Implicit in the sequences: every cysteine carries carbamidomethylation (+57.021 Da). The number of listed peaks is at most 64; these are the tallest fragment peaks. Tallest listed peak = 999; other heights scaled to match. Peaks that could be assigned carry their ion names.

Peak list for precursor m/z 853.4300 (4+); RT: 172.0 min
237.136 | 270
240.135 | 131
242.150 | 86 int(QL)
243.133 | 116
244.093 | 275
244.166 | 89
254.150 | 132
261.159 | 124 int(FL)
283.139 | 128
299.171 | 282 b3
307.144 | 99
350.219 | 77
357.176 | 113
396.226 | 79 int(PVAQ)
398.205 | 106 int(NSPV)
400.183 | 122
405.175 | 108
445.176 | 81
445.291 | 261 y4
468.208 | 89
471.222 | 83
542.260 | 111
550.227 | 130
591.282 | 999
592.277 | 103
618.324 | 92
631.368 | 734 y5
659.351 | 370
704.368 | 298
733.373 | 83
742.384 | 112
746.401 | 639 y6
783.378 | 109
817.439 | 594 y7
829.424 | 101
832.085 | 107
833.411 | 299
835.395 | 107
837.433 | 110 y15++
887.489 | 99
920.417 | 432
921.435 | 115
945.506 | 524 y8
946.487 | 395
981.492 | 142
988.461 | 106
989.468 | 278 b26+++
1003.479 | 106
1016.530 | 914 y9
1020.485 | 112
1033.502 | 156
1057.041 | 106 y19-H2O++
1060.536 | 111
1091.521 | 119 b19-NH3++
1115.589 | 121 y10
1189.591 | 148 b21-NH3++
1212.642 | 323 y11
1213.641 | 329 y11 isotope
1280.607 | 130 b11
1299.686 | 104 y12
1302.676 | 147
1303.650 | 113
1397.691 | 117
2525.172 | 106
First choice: GQLSDDEKFLFVDKN(+0.98)FINSPVAQADWAAKR
Confidence: tentative
Alternatives: GQLSDDEKFLFVDKNFIN(+0.98)SPVAQADWAAKR - speculative; GQLSDDEKFLFVDKNFINSPVAQADWAAKR via the M+1 peak - speculative
Protein match: Myosin-11 (MYH11, P35749)
Position in protein: 5-34
Species: Homo sapiens

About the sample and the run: The analysed material came from Homo sapiens. Recorded for this sample: material: colon mucosa biopsy (sigmoid); clinical group: ulcerative colitis (non-inflamed tissue); method: nanoLC C18, Q Exactive Plus, positive DDA, label-free. Proteolysis: trypsin. Fragmentation by HCD.